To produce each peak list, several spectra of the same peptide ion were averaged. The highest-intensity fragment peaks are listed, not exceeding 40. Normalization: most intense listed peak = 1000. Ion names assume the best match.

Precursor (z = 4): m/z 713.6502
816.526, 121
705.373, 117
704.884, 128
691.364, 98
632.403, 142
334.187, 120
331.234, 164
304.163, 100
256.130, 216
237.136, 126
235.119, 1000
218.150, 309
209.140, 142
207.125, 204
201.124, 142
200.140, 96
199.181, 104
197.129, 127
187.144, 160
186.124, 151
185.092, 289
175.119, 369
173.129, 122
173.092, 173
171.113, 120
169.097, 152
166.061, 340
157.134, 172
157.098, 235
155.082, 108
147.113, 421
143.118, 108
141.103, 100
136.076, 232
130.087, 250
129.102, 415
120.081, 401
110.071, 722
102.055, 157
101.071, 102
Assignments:
y1 +K: 147.113
y2 +A: 218.150
y3 +L: 331.234
y6 +TTV: 632.403
y8 +AI: 816.526
b2 +PH: 235.119
b3 +V: 334.187
b7: 705.373
y1-H2O: 129.102
y1-NH3: 130.087
y2-H2O: 200.140
y2-NH3: 201.124
a2: 207.125
internal-IG-CO: 143.118
internal-TA-H2O: 155.082
internal-VG: 157.098
internal-IG: 171.113
internal-TA: 173.092
internal-GK: 186.124
internal-HV-CO: 209.140
internal-HV: 237.136
immonium H: 110.071
Peptide candidates:
#1 PHVNVGTIGHVDHGKTTLTAAITTVLAK (90%)
Modified residues: none
Share of listed intensity explained: 62%
Order taken from the database: P1-H2, N4-T7, I8-A20, A21-I22, T23-V25

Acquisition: Sample from Escherichia coli. Fragmented using HCD.